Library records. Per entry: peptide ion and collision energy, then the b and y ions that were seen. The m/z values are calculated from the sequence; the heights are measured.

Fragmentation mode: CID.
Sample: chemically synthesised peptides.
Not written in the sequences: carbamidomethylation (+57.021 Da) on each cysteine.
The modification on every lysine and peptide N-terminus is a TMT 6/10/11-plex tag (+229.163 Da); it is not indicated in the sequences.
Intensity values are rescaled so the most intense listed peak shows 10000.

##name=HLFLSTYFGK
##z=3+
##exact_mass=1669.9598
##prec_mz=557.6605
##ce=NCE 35
Product m/z	RelativeIntensity	Ion
290.686	400	y3^2+
370.736	600	b4^2+
372.218	800	y4^2+
376.276	1200	y1
414.252	300	b5^2+
422.742	300	y5^2+
433.297	6699	y2
464.776	1000	b6^2+
466.258	300	y6^2+
480.313	100	b2
522.800	300	y7^2+
546.308	10000	b7^2+
580.366	7598	y3
619.842	4800	b8^2+
627.382	300	b3
648.353	1700	b9^2+
740.466	500	b4
743.429	1100	y4
827.498	300	b5
844.477	100	y5
928.545	300	b6
931.509	100	y6
1091.609	300	b7

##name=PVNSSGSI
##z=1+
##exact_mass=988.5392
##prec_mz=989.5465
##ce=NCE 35
Product m/z	RelativeIntensity	Ion
426.291	4399	b2
540.334	5498	b3
627.366	4500	b4
714.398	5200	b5
771.420	4800	b6
858.452	10000	b7

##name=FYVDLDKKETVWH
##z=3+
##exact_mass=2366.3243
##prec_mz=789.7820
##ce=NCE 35
Product m/z	RelativeIntensity	Ion
342.156	1100	y2
377.239	700	b1
514.790	100	y6^2+
540.302	500	b2
542.272	400	y4
639.370	700	b3
670.387	1801	b7^2+
671.315	500	y5
693.419	10000	y7^2+
750.932	400	y8^2+
754.397	5801	b4
807.474	5698	y9^2+
849.016	600	b8^2+
864.988	800	y10^2+
867.481	300	b5
913.537	1801	b9^2+
914.522	800	y11^2+
964.061	1400	b10^2+
982.508	5000	b6
996.054	1700	y12^2+
1013.595	4800	b11^2+
1028.573	1899	y6
1106.635	8501	b12^2+
1385.831	100	y7

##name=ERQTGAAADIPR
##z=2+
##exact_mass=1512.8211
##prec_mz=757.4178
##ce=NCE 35
Product m/z	RelativeIntensity	Ion
272.172	400	y2
359.213	100	b1
385.256	5801	y3
500.283	200	y4
515.314	300	b2
565.294	1700	b9^2+
578.315	1600	y11^2+
621.836	400	b10^2+
643.372	100	b3
670.362	200	b11^2+
713.394	400	y7
744.420	100	b4
770.416	100	y8
871.463	200	y9
872.479	100	b6
999.522	400	y10
1014.553	200	b8
1129.580	10000	b9
1242.664	1000	b10
1339.717	200	b11